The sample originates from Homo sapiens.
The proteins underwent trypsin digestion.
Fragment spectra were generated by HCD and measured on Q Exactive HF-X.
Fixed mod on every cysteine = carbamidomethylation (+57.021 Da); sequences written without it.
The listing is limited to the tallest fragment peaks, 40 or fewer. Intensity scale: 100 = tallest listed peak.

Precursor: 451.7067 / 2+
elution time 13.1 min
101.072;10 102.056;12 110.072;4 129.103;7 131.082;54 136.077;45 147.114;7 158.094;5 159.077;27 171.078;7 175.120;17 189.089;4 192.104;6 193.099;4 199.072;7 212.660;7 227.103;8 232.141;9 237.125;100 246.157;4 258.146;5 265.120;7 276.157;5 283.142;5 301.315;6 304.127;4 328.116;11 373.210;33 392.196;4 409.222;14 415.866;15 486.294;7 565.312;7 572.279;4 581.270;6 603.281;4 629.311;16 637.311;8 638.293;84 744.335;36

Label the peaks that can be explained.
a(2) 131.082
immonium Y 136.077
y(1)-NH3 158.094
b(2) 159.077
y(1) 175.120
y(2) 246.157
y(3)-NH3 392.196
y(3) 409.222
y(5) 629.311
y(6) 744.335

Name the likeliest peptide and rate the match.
SADGYYAR
Match probability: 99%

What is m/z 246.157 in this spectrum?
Peak m/z 246.157 -> y(2): the last 2 residues (AR), charge 1+.